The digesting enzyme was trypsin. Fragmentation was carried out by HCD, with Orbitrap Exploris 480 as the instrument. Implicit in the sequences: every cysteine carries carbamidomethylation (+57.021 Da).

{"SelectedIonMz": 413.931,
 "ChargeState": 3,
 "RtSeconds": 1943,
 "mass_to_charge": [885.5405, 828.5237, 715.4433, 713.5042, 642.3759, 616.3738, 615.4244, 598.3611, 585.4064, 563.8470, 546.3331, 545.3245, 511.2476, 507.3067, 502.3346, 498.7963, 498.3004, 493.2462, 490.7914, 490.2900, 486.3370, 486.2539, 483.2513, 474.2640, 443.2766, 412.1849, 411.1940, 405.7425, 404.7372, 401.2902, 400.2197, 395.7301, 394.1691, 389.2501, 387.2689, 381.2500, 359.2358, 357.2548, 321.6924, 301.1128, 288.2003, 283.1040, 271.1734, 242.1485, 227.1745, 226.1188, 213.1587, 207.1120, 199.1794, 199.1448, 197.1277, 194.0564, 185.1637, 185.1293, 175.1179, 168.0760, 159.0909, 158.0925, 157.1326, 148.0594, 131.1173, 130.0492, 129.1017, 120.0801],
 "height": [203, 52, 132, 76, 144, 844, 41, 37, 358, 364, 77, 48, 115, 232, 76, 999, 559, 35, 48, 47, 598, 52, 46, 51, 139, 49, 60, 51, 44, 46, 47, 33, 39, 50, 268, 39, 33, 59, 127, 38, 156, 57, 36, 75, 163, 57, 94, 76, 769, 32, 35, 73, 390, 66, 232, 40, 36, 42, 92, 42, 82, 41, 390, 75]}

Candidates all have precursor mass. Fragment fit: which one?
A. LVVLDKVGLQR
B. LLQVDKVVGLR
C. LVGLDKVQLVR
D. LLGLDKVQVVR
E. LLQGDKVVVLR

Answer: E
Matched fragment ions of the b and y series: 3 for A, 7 for B, 5 for C, 4 for D and 13 for E.

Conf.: confident, 99%
Peak assignments:
158.0925	y1-NH3
175.1179	y1
185.1637	int(VL-CO)
199.1448	int(VV)
199.1794	a2
213.1587	int(VL)
227.1745	b2
242.1485	int(LQ)
271.1734	y2-NH3
288.2003	y2
301.1128	int(QGD)
357.2548	y6(2+)
387.2689	y3
400.2197	int(GDKV)
443.2766	y8(2+)
486.3370	y4
498.3004	y9-H2O(2+)
498.7963	y9-NH3(2+)
507.3067	y9(2+)
563.8470	y10(2+)
585.4064	y5
713.5042	y6
828.5237	y7
885.5405	y8